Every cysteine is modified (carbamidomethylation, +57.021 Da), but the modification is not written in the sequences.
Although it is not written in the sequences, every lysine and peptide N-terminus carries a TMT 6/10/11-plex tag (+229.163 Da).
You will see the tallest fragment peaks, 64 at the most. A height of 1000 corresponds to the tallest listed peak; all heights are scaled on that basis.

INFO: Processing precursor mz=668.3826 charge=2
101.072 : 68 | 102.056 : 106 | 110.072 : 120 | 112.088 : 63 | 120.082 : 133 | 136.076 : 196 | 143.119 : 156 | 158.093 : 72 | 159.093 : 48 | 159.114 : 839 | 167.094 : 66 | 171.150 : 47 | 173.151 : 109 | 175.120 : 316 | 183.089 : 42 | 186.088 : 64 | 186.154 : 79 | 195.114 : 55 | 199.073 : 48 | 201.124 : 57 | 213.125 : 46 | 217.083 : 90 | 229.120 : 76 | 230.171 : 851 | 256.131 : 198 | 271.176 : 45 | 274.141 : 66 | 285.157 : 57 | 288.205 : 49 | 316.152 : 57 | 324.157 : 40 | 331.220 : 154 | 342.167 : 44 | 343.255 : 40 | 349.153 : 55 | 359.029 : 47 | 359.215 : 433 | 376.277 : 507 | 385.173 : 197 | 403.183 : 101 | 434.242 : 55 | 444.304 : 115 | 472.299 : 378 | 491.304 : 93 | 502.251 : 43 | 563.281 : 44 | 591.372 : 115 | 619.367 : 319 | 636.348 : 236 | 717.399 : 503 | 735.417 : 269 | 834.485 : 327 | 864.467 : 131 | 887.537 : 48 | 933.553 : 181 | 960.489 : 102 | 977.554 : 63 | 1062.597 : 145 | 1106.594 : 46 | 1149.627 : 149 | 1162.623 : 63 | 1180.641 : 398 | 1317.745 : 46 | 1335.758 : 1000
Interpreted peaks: y1 +K (376.277), y2 +D (491.304), y4 +PE (717.399), y5 +F (864.467), y6 +L (977.554), b1 +E (359.215), b2 +L (472.299), b3 +F (619.367), b6 +PED (960.489), a1 (331.220), a2 (444.304), a3 (591.372), p (1335.758), imm E (102.056), imm F (120.082), tag ion (230.171)
Call: ELFPEDK [very likely, 95%]
Chemical formula: C56[13C]8H100N10[15N]2O18; Matched intensity: 47%; Bond coverage: 5 of 6; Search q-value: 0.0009; Protein: Urocanate hydratase (hutU1, Q0K7C9); Location: 390-396; Taxon: Cupriavidus necator; Residues the ladder does not order: P4-E5

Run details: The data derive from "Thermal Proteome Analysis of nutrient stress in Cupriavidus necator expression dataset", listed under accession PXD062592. The specimen is from Cupriavidus necator H16. The study examines how Cupriavidus necator H16 responds to nitrogen limitation, which induces PHA bioplastic production. Cells were grown 48 h in minimal gluconate medium with full or limited ammonium. They were compared by expression proteomics and by TMT-labelled thermal proteome profiling of intact cells across a heat gradient. Sample details: strain: H16; material: cells. Proteins were digested with trypsin. The instrument was Q Exactive. Charge deconvolution was applied to those fragments whose charge was readable.